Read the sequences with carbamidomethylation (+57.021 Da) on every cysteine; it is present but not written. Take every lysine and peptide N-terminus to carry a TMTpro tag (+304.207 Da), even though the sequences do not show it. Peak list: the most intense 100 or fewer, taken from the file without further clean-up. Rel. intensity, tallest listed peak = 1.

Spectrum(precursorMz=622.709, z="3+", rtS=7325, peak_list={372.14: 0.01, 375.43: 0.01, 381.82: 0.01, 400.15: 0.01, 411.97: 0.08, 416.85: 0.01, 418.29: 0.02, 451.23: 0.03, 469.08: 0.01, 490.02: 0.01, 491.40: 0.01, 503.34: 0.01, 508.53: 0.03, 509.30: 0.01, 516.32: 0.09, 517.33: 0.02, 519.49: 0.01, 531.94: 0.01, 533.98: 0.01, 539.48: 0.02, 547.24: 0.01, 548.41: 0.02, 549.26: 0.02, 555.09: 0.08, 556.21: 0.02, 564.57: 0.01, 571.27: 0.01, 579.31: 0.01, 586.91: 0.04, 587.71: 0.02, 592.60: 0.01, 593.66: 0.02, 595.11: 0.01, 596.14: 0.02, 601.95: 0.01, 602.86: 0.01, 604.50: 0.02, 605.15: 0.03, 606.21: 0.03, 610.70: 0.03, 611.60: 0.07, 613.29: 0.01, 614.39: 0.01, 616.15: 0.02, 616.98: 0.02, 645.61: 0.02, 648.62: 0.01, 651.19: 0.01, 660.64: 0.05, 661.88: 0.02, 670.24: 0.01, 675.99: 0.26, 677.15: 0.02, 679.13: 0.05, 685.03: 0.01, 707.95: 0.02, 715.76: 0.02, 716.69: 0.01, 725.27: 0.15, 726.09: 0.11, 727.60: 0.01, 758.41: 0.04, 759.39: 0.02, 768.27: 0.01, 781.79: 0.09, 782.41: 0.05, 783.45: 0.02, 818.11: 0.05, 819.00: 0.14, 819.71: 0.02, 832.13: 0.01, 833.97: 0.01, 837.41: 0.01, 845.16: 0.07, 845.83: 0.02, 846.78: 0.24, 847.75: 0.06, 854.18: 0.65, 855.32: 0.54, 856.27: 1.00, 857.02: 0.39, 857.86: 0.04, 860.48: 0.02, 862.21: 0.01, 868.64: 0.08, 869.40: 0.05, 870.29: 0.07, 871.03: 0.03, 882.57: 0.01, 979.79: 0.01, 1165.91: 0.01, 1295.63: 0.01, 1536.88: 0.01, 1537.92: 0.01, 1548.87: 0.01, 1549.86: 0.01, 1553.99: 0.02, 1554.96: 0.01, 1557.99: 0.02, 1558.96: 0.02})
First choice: LEKEIEVLER
Assignment confidence: 99%
Organism: Homo sapiens | Measured neutral mass: 1865.105 Da
Assignments: 418.29 b1, 516.32 y4, 517.33 y4+i, 555.09 b4(2+), 611.60 b5(2+), 660.64 y8(2+), 675.99 b6(2+), 725.27 y9(2+) or b7(2+), 758.41 y6, 759.39 y6+i, 781.79 b8(2+), 846.78 b9(2+)

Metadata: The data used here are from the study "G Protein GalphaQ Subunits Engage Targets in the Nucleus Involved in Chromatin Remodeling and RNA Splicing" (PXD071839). Species: Homo sapiens. Sample conditions: strain: HEK293A; material: cells; extract: streptavidin pulldown of biotinylated proteins; multiplexed conditions: Galphaq(Q209L)-TurboID, Galphaq(wild type)-TurboID, TurboID-CaaX control. Proteolytic enzyme: trypsin. Fragmentation was carried out by CID, with Orbitrap Fusion as the instrument. Low-resolution MS/MS; allow 0.5 m/z on fragment masses.